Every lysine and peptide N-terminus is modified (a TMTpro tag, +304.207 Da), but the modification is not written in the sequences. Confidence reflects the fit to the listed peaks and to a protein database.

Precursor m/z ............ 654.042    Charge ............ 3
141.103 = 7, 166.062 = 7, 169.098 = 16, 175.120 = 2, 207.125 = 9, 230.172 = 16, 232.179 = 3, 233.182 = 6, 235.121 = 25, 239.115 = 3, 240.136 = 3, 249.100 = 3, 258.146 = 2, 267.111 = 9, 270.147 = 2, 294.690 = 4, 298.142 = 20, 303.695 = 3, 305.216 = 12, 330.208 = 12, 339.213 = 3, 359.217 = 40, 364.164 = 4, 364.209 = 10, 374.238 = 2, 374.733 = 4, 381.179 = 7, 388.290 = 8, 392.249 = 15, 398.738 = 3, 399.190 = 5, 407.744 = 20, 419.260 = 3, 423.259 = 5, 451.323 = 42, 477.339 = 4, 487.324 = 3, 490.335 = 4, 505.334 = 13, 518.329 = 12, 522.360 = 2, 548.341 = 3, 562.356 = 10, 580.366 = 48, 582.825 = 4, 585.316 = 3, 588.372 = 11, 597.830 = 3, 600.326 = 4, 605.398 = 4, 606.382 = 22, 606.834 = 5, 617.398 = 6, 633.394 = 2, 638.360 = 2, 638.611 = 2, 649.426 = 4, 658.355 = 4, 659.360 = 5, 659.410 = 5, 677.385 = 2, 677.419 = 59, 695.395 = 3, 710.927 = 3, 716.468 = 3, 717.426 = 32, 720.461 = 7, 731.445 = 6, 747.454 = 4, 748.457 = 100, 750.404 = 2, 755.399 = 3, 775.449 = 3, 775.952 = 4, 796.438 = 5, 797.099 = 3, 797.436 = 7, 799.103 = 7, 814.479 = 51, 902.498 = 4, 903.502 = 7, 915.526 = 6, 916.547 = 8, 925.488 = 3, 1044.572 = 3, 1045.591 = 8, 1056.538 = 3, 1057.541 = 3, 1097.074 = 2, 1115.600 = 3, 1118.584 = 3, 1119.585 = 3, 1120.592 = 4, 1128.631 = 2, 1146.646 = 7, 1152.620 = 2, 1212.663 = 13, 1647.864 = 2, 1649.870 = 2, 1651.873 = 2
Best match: SITAAPAETPHEK
P(correct): 99%
PTMs: only the fixed ones
Taxon: Mus musculus
Order not fixed by the main ion series: none
Identified fragments:
int(AP-CO) 141.10
int(AP) 169.10
int(PH-CO) 207.13
int(PH) 235.12
int(HE-CO) 239.12
int(AAP) 240.14
int(HE-H2O) 249.10
int(HE) 267.11
int(PAE) 298.14
intact tag 305.22
y(3)²⁺ 359.22
int(PHE) 364.16
b(1) 392.25
y(4)-H2O²⁺ 398.74
int(PAET) 399.19
y(4)²⁺ 407.74
y(1) 451.32
a(2) 477.34
b(2)-H2O 487.32
b(2) 505.33
y(2)-H2O 562.36
y(2) 580.37
b(3)-H2O 588.37
y(8)-H2O²⁺ 597.83
b(3) 606.38
y(8)²⁺ 606.83
a(4) 649.43
b(4)-H2O 659.41
b(4) 677.42
y(3) 717.43
a(5) 720.46
b(5) 748.46
b(12)²⁺ 755.40
y(4) 814.48
y(5) 915.53
b(7) 916.55
y(6) 1044.57
b(8) 1045.59
y(7) 1115.60
b(9)-H2O 1128.63
b(9) 1146.65
y(8) 1212.66

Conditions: Sample organism: Mus musculus. Sample conditions: run type: fraction series; material: cerebellum; fraction: 64. For digestion, trypsin was used. The fragmentation method was HCD, and the measurements were made on Orbitrap Exploris 480.